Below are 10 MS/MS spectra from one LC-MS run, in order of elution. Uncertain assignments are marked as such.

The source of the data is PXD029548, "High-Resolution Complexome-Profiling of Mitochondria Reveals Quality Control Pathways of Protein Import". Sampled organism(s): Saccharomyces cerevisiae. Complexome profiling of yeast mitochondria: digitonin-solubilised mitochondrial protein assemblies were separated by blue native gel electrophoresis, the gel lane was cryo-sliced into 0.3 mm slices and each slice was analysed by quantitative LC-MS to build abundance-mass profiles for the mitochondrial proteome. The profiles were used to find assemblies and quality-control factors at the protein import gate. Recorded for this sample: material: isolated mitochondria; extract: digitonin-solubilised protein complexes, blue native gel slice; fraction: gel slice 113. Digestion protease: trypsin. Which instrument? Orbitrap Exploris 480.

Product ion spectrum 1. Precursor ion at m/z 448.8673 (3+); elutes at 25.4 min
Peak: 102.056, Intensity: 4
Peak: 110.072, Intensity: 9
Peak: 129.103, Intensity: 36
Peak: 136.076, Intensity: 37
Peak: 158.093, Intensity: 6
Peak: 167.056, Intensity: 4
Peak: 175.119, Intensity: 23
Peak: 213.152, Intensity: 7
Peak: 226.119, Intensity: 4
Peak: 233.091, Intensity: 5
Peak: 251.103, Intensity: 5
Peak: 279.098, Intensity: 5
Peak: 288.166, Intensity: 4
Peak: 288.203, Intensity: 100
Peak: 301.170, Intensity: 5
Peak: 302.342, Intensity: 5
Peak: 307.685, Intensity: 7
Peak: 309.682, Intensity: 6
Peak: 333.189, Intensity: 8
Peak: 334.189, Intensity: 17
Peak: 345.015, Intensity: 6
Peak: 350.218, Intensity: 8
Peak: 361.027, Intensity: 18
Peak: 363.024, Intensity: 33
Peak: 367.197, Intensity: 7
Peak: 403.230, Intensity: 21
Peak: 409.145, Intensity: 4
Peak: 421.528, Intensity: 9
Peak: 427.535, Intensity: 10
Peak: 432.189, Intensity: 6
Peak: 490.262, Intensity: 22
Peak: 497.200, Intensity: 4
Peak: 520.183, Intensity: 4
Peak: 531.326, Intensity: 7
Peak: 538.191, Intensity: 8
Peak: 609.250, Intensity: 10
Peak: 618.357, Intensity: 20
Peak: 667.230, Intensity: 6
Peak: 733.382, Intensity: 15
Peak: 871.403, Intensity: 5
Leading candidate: (fo)-NHEEEM(ox)KDLR (90%)
Formula: C53H85N17O22S
Share of listed intensity explained: 39%
Residues the ladder does not order: N1-E3
Interpreted peaks:
102.056	imm(E)
110.072	imm(H)
158.093	y1-NH3
175.119	y1
288.203	y2
403.230	y3
409.145	b3
427.535	parent-CH4SO^3
520.183	b4-H2O
531.326	y4
538.191	b4
667.230	b5

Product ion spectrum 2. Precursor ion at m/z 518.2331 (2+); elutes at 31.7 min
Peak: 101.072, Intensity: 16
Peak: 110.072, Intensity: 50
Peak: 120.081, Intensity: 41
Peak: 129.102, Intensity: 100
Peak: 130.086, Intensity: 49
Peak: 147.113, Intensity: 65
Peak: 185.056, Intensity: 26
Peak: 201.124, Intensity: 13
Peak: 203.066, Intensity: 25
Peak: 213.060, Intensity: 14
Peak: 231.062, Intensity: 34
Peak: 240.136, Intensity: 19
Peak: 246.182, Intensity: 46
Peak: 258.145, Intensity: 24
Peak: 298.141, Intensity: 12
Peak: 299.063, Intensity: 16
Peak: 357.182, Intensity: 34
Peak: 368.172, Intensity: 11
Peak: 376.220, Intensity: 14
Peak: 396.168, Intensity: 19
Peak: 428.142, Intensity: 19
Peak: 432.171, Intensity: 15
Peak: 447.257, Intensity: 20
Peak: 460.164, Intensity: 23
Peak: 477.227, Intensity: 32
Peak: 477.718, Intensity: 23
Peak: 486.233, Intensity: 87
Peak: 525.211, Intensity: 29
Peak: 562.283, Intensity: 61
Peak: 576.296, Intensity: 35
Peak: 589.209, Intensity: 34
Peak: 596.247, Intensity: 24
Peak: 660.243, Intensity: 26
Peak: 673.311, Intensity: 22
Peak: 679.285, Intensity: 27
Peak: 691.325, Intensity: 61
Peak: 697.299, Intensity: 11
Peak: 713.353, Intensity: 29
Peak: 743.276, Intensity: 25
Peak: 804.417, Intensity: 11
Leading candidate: (fo)-M(ox)FHEATQK (75%)
Interpreted peaks:
101.072	imm(Q)
110.072	imm(H)
120.081	imm(F)
129.102	y1-H2O
130.086	y1-NH3
147.113	y1
258.145	y2-NH3
357.182	y6^2
376.220	y3
396.168	b3-CH4SO
432.171	a3
447.257	y4
460.164	b3
486.233	parent-CH4SO^2
525.211	b4-CH4SO
576.296	y5
589.209	b4
596.247	b5-CH4SO
660.243	b5
713.353	y6
743.276	b6-H2O

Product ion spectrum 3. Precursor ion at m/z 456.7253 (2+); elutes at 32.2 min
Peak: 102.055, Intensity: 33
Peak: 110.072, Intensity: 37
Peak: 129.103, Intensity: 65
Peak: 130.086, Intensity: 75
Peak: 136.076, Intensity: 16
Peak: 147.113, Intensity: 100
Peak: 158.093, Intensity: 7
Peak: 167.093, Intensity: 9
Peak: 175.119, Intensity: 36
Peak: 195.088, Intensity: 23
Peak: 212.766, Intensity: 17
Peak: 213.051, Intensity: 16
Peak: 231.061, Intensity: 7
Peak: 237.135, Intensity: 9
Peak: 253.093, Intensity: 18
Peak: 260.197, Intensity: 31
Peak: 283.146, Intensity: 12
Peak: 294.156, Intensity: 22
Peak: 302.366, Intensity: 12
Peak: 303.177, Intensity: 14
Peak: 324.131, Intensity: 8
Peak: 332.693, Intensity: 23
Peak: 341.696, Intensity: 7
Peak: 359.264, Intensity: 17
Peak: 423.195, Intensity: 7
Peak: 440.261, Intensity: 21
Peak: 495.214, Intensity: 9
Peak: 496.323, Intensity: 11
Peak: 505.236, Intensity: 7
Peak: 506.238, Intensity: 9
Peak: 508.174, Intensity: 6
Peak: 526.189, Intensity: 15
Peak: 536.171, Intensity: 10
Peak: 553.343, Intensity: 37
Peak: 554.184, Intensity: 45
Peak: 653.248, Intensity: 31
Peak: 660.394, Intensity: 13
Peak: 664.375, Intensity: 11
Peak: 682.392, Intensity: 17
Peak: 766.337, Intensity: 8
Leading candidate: (fo)-SDEGHVLK (85%)
Formula: C38H61N11O15
Share of listed intensity explained: 77%
Residues the ladder does not order: S1-D2
Interpreted peaks:
102.055	imm(E)
110.072	imm(H)
129.103	y1-H2O
130.086	y1-NH3
147.113	y1
167.093	int. GH-CO
195.088	int. GH
213.051	b2-H2O
231.061	b2
237.135	int. HV
260.197	y2
294.156	int. GHV
324.131	int. EGH
332.693	y6-H2O^2
341.696	y6^2
359.264	y3
423.195	int. EGHV
496.323	y4
526.189	a5
536.171	b5-H2O
553.343	y5
554.184	b5
653.248	b6
664.375	y6-H2O
682.392	y6
766.337	b7

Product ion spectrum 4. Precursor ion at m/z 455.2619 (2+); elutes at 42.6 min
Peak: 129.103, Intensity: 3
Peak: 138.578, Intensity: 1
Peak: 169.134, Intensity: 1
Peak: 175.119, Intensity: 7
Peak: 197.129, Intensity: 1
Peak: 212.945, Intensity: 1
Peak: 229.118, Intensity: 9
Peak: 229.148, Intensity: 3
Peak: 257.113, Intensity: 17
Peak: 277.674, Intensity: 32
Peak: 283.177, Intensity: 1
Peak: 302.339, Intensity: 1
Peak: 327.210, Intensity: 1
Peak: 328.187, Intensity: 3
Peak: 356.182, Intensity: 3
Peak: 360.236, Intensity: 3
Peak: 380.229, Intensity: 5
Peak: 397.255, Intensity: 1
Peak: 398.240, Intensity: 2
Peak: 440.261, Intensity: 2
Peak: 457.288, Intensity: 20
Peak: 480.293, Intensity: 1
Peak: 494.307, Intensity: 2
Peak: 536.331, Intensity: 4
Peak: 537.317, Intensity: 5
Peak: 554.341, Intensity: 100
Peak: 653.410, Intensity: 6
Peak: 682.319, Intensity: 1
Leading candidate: (fo)-DIVPPGKR (85%)
Formula: C40H68N12O12
Share of listed intensity explained: 92%
Residues the ladder does not order: D1-I2, G6-K7
Interpreted peaks:
169.134	int. VP-CO
175.119	y1
197.129	int. VP
229.118	a2
229.148	y4^2
257.113	b2
277.674	y5^2
283.177	int. PGK
327.210	y6^2
328.187	a3
356.182	b3
360.236	y3
380.229	int. PPGK
440.261	y4-NH3
457.288	y4
537.317	y5-NH3
554.341	y5
653.410	y6

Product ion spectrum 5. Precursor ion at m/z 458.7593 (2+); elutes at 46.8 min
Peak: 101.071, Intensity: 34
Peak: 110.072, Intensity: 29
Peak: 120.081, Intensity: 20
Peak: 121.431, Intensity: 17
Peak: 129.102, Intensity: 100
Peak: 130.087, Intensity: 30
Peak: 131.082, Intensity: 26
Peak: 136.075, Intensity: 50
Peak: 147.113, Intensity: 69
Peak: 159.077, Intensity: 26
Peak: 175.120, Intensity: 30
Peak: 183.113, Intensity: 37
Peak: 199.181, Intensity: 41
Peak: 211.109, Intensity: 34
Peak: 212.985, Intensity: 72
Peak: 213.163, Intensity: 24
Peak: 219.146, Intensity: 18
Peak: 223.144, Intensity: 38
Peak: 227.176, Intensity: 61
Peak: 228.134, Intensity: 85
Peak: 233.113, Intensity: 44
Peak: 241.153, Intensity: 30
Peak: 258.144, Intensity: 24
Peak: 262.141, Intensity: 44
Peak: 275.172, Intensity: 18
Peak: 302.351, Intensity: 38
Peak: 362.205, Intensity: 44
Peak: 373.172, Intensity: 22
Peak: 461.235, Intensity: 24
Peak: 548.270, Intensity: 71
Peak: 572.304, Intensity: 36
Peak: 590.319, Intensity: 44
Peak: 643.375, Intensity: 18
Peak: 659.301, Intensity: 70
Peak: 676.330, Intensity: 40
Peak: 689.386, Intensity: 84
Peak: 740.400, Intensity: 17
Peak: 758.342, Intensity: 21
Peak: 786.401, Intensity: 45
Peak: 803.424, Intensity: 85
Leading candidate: INVS(fo)ISQK (80%) or INVSIS(fo)QK (10%)
The fragments leave the site open.
Interpreted peaks (best match):
101.071	imm(Q)
129.102	y1-H2O
130.087	y1-NH3
147.113	y1
211.109	b2-NH3
228.134	b2
258.144	y2-NH3
275.172	y2
362.205	y3
572.304	y5-H2O
590.319	y5
689.386	y6
786.401	y7-NH3
803.424	y7

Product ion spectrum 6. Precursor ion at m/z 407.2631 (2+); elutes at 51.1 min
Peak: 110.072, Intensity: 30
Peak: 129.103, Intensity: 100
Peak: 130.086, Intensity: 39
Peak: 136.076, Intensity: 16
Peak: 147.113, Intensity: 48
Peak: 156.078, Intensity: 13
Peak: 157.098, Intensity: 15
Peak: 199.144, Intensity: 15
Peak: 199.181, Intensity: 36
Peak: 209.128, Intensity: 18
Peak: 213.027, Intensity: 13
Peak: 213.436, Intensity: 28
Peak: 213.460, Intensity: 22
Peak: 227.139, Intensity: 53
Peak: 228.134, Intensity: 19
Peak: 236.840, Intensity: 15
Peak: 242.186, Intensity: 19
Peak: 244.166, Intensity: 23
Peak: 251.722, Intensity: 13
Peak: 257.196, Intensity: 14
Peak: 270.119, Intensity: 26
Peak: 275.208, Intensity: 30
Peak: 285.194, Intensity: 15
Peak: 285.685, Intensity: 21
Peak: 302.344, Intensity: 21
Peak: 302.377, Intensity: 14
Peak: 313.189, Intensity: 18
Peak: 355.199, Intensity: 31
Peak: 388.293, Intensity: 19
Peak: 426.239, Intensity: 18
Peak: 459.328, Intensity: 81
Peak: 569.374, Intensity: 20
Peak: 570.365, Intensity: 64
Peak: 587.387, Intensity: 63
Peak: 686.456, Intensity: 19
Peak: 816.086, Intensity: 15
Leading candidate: (fo)-VVQALKK (85%)
Formula: C37H68N10O10
Share of listed intensity explained: 67%
Residues the ladder does not order: none
Interpreted peaks:
129.103	y1-H2O
130.086	y1-NH3
147.113	y1
199.144	a2
209.128	b2-H2O
227.139	b2
228.134	int. VQ
242.186	int. LK
257.196	y2-H2O
275.208	y2
285.685	y5-NH3^2
313.189	int. QAL
355.199	b3
388.293	y3
426.239	b4
459.328	y4
570.365	y5-NH3
587.387	y5
686.456	y6

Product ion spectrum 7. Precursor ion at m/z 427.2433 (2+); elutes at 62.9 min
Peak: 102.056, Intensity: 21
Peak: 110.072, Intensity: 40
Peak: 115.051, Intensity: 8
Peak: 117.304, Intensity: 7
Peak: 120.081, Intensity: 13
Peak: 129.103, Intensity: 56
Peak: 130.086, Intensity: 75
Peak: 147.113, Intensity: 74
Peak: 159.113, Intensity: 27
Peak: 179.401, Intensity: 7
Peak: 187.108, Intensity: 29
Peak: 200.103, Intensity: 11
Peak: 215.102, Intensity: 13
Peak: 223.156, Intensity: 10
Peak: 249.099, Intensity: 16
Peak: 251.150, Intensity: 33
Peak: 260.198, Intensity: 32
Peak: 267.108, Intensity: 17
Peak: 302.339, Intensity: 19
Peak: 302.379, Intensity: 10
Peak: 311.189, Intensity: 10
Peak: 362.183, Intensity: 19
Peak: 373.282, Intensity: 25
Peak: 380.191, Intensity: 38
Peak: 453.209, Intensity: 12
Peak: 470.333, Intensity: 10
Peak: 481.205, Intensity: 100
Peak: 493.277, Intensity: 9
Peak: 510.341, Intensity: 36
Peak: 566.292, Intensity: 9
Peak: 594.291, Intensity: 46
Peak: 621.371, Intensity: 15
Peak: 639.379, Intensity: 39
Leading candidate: (fo)-SVEHLLK (75%) or S(fo)VEHLLK (15%)
The fragments leave the site open.
Interpreted peaks (best match):
102.056	imm(E)
110.072	imm(H)
129.103	y1-H2O
130.086	y1-NH3
147.113	y1
187.108	a2
215.102	b2
223.156	int. HL-CO
249.099	int. EH-H2O
251.150	int. HL
260.198	y2
267.108	int. EH
311.189	y5-H2O^2
362.183	int. EHL-H2O
373.282	y3
380.191	int. EHL
453.209	a4
481.205	b4
493.277	int. EHLL
510.341	y4
566.292	a5
594.291	b5
621.371	y5-H2O
639.379	y5

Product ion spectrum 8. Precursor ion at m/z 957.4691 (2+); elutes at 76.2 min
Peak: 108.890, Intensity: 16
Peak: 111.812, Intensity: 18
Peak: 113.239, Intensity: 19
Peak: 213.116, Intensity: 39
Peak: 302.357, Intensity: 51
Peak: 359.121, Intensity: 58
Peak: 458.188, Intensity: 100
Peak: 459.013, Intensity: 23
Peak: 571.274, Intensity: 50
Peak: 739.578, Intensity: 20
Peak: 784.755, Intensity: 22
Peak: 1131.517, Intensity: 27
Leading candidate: (fo)-SENVIVLGHDGSVVEM(ox)GK (40%)
Interpreted peaks:
359.121	b3
458.188	b4
571.274	b5
1131.517	y11

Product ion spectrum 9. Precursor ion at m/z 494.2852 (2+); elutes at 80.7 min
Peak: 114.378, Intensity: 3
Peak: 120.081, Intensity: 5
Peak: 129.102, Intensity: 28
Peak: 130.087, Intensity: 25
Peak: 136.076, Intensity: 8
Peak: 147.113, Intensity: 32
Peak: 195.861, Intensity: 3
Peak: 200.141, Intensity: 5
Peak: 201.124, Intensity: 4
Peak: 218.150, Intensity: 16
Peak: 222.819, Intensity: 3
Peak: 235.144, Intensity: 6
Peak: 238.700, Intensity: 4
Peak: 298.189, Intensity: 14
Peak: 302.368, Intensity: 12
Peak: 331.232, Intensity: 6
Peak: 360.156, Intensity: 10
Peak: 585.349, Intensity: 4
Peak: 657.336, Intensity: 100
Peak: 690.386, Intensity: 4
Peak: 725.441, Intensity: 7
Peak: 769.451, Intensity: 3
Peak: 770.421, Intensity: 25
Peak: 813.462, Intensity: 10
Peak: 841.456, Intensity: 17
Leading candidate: (fo)-IRPFDIAK (85%)
Formula: C46H74N12O12
Share of listed intensity explained: 85%
Residues the ladder does not order: I1-R2, P3-D5
Interpreted peaks:
120.081	imm(F)
129.102	y1-H2O
130.087	y1-NH3
147.113	y1
200.141	y2-H2O
201.124	y2-NH3
218.150	y2
298.189	b2
331.232	y3
360.156	int. PFD
657.336	b5
690.386	y6
770.421	b6
813.462	a7
841.456	b7

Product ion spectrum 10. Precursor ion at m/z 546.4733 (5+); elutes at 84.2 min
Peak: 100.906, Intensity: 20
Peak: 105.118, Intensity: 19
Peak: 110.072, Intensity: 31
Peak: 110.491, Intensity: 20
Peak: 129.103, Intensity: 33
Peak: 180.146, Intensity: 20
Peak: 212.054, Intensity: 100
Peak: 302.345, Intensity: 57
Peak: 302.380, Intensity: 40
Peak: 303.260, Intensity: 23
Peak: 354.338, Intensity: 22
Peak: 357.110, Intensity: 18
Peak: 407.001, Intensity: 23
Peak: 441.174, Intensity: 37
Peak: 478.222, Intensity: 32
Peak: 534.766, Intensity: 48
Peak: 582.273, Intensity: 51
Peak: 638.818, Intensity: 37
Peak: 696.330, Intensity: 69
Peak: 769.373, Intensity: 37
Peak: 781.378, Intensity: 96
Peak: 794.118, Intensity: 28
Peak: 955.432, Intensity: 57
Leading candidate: TSDHIETLHEIDLGVIGESEYKDK (90%)
Formula: C118H186N30O44
Share of listed intensity explained: 58%
Residues the ladder does not order: T1-H4, I5-E10, L13-G14, G17-E18, S19-K24
Interpreted peaks:
110.072	imm(H)
129.103	y1-H2O
441.174	b4
478.222	y8^2
534.766	y9^2
582.273	b10^2
638.818	b11^2
696.330	b12^2
769.373	y6
781.378	b14^2
955.432	y8